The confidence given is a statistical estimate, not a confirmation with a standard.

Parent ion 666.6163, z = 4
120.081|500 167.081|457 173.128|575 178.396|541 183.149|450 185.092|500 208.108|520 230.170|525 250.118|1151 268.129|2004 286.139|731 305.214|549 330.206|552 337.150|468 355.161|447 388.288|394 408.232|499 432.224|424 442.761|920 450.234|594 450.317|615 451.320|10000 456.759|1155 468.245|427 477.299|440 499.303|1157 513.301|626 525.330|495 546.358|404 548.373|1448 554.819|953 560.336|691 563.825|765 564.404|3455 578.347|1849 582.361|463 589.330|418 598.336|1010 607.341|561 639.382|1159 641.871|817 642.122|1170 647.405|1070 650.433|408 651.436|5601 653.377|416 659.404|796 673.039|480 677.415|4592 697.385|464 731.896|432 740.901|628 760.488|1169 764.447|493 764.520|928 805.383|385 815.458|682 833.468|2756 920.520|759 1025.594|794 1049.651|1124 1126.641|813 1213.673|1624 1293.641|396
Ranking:
* (tmtpro)-TATVSS(ph)PLTSPTSPSTLSLK(tmtpro) 70%
* (tmtpro)-TATVSSPLTS(ph)PTSPSTLSLK(tmtpro) 15%
* (tmtpro)-TATVSSPLTSPTS(ph)PSTLSLK(tmtpro) 10%
Species: Homo sapiens
Assigned peaks, assuming the first: 167.081 is internal-SP-18; 185.092 is internal-SP; 268.129 is internal-TSP-18; 286.139 is internal-TSP; 305.214 is intact tag; 451.320 is y1; 477.299 is b2; 525.330 is y7^2; 560.336 is b3-18; 564.404 is y2; 578.347 is b3; 642.122 is parent-98^4; 651.436 is y3; 659.404 is b4-18; 677.415 is b4; 764.447 is b5; 764.520 is y4; 833.468 is b6-98; 1049.651 is y7

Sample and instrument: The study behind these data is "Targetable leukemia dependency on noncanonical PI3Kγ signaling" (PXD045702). Origin (species): Homo sapiens. Sample details: extract: phosphopeptide enrichment (Fe-NTA). The peptides result from digestion with trypsin. Fragmentation was carried out by HCD, with Orbitrap Fusion Lumos as the instrument.